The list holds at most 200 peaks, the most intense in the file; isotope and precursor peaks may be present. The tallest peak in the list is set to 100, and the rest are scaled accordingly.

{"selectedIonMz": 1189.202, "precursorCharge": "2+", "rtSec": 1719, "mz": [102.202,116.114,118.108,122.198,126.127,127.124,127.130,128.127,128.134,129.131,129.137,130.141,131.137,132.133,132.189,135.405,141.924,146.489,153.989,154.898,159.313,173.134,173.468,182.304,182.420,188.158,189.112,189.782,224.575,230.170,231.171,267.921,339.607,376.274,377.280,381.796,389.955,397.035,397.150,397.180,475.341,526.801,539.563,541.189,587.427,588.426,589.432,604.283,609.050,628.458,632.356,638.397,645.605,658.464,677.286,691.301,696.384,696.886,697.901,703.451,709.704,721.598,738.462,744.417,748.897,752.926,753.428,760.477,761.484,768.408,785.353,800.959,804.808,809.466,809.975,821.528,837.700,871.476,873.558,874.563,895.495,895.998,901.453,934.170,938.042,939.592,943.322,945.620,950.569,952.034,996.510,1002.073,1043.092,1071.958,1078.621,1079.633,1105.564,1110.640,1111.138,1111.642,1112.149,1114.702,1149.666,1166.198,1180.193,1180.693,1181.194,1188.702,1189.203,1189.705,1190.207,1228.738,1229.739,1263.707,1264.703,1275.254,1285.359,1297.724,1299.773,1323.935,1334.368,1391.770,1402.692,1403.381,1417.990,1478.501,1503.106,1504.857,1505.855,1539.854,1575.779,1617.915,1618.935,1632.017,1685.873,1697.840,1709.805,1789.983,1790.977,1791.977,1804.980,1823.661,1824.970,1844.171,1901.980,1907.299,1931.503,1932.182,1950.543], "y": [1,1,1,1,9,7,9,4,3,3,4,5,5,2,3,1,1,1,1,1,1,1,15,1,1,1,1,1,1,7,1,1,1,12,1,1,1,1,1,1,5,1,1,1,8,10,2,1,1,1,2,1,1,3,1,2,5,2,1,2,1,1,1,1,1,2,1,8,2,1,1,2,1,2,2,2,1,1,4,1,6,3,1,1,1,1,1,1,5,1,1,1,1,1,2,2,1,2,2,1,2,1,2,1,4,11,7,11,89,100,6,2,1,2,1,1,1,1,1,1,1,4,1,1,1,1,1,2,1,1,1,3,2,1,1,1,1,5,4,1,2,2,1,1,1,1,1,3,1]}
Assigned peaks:
mz,ion
376.274,y1
475.341,y2
588.426,y3
703.451,y4
760.477,y5
873.558,y6
1114.702,y8
1228.738,y9
1299.773,y10
587.427,b1
658.464,b2
821.528,b3
950.569,b4
1078.621,b5
1149.666,b6
1263.707,b7
632.356,b7++
1391.770,b8
696.384,b8++
1504.857,b9
752.926,b9++
1617.915,b10
809.466,b10++
1789.983,b12
895.495,b12++
952.034,b13++
1539.854,y12-NH3
744.417,b9-NH3++
800.959,b10-NH3++
1180.193,prec-H2O++
1180.693,prec-NH3++
1189.203,prec++
230.170,intact tag
126.127,tag reporter
127.124,tag reporter
127.130,tag reporter
128.127,tag reporter
128.134,tag reporter
129.131,tag reporter
129.137,tag reporter
130.141,tag reporter
131.137,tag reporter
231.171,intact tag isotope
377.280,y1 isotope
589.432,y3 isotope
696.886,b8++ isotope
753.428,b9++ isotope
761.484,y5 isotope
809.975,b10++ isotope
874.563,y6 isotope
895.998,b12++ isotope
1079.633,b5 isotope
1181.194,prec-NH3++ isotope
1189.705,prec++ isotope
1190.207,prec++ 2nd isotope
1229.739,y9 isotope
1264.703,b7 isotope
1505.855,b9 isotope
1790.977,b12 isotope
1791.977,b12 2nd isotope
Ranked matches:
1. [TMT6plex]-K[TMT6plex]AYEQANQLLGDIVK[TMT6plex], probability 0.99
PTMs: a TMT 6/10/11-plex tag on the N-terminus, a TMT 6/10/11-plex tag on K1 and a TMT 6/10/11-plex tag on K15 | Elemental formula: C99[13C]12H184N23[15N]3O30 | Intensity explained: 75% | Bond coverage: 14 of 14 | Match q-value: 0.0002 | Source protein: Pyruvate carboxylase (CTHT_0073000, G0SHQ5) | Protein positions: 901-915 | Precursor neutral mass: 2376.389 Da | Residues whose order the peaks leave open: none

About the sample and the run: Species: Thermochaetoides thermophila. The sample: strain: CGMCC 3.17990; material: mycelium; medium: CCM medium; time: 3 days growth; temperature: 30, 50 and 55 °C mixed in one TMT set; fraction: 15. The proteins were cleaved with trypsin. Fragmentation by HCD; spectra measured on Q Exactive Plus.